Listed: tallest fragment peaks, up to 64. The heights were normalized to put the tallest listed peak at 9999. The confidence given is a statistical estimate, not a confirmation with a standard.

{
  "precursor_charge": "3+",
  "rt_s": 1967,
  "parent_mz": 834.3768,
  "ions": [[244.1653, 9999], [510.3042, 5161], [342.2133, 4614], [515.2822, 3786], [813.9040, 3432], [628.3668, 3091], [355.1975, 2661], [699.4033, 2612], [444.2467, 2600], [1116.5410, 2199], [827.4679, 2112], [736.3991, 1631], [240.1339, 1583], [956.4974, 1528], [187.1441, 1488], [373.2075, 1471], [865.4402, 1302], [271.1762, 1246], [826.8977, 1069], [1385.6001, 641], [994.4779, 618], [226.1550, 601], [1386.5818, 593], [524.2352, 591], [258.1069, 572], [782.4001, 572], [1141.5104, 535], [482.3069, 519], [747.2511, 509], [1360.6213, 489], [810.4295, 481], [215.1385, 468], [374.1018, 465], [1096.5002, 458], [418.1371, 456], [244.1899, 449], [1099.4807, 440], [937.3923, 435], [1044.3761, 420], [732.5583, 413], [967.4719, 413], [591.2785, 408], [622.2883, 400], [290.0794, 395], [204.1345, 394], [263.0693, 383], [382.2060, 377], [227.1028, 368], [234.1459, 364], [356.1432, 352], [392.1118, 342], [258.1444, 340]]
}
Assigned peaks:
m/z 244.1653: y2 +PK
m/z 373.2075: y3 +E
m/z 444.2467: y4 +A
m/z 515.2822: y5 +A
m/z 258.1444: y5²⁺
m/z 628.3668: y6 +L
m/z 699.4033: y7 +A
m/z 827.4679: y8 +Q
m/z 956.4974: y9 +E
m/z 1116.5410: y10 +C[Carbamidomethyl]
m/z 271.1762: b3 +KAA
m/z 342.2133: b4 +A
m/z 510.3042: b6 +PA
m/z 736.3991: b8 +PE
m/z 865.4402: b9 +E
m/z 994.4779: b10 +E
m/z 1141.5104: b11 +M[Oxidation]
m/z 1385.6001: b13 +DE
m/z 937.3923: b17²⁺
m/z 226.1550: y2-H2O
m/z 355.1975: y3-H2O
m/z 810.4295: y8-NH3
m/z 482.3069: a6
m/z 227.1028: int. PE
m/z 240.1339: int. AAP
m/z 258.1069: int. EQ
m/z 263.0693: int. M[Oxidation]D
m/z 290.0794: int. EC[Carbamidomethyl]
m/z 356.1432: int. PEE
m/z 374.1018: int. EM[Oxidation]D-H2O
m/z 392.1118: int. EM[Oxidation]D
m/z 418.1371: int. C[Carbamidomethyl]EQ
m/z 524.2352: int. PAPEE
m/z 747.2511: int. PEEEM[Oxidation]D
Best match: KAAAPAPEEEM[Oxidation]DEC[Carbamidomethyl]EQALAAEPK - near certain, 99%
Modified residues: oxidation on M11 and carbamidomethylation on C14
Molecular formula: C103H165N27O41S2
Theoretical neutral mass: 2500.1098 Da
Bond coverage: 16 of 22
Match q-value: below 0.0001
Protein: Elongation factor 1-gamma (EEF1G, P26641)
Position in protein: 253-275
Organism: Homo sapiens
Order taken from the database: K1-A3, P5-A6, P7-E8, D12-E13, P22-K23

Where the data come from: The sample derives from Homo sapiens. Proteolytic enzyme: trypsin. Which instrument and fragmentation? Q Exactive Plus and HCD.